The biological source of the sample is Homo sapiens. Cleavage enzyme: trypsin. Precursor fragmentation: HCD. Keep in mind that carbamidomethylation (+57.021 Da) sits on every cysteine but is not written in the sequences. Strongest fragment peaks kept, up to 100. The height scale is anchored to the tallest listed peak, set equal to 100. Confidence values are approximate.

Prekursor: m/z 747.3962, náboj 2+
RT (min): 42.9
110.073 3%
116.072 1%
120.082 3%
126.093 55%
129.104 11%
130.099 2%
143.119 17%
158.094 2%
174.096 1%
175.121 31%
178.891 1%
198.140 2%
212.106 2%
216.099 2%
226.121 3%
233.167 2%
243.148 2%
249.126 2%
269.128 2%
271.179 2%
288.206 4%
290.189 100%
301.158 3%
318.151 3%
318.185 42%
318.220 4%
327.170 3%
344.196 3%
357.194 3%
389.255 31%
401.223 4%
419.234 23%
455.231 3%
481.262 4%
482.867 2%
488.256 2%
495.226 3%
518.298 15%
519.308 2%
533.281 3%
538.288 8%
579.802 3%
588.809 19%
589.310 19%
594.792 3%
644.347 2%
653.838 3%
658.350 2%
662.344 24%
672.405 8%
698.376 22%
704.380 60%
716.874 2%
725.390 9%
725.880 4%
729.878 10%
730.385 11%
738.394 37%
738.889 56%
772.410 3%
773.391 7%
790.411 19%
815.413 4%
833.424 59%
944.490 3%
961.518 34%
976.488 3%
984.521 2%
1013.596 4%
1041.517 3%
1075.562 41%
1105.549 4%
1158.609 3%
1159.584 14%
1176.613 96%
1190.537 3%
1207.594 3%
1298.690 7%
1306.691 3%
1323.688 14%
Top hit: (+42.01)-KFTNKEWETIR - secure
Molecular formula: C68H104N18O20 | Calculated mass: 1492.7674 Da | Cleavages seen: 10 of 10 | Species: Homo sapiens
Identified fragments: {"y1": 175.121, "y2": 288.206, "y3": 389.255, "y4": 518.298, "y5": 704.380, "y6": 833.424, "y7": 961.518, "y7^2": 481.262, "y8": 1075.562, "y8^2": 538.288, "y9": 1176.613, "y9^2": 588.809, "y10": 1323.688, "y10^2": 662.344, "b2": 318.185, "b3": 419.234, "b4": 533.281, "b6": 790.411, "b7": 976.488, "b8": 1105.549, "y1-NH3": 158.094, "y2-NH3": 271.179, "y6-H2O": 815.413, "y7-NH3": 944.490, "y9-H2O": 1158.609, "y9-NH3": 1159.584, "y9-H2O^2": 579.802, "y10-NH3^2": 653.838, "b2-NH3": 301.158, "b3-H2O": 401.223, "b5-NH3": 644.347, "b6-H2O": 772.410, "b6-NH3": 773.391, "b9-H2O^2": 594.792, "a1": 143.119, "a2": 290.189, "prec-H2O^2": 738.394, "prec-NH3^2": 738.889, "internal TN": 216.099, "internal NK": 243.148, "internal FT": 249.126, "internal TNK": 344.196, "imm F": 120.082, "y9^2 isotope": 589.310}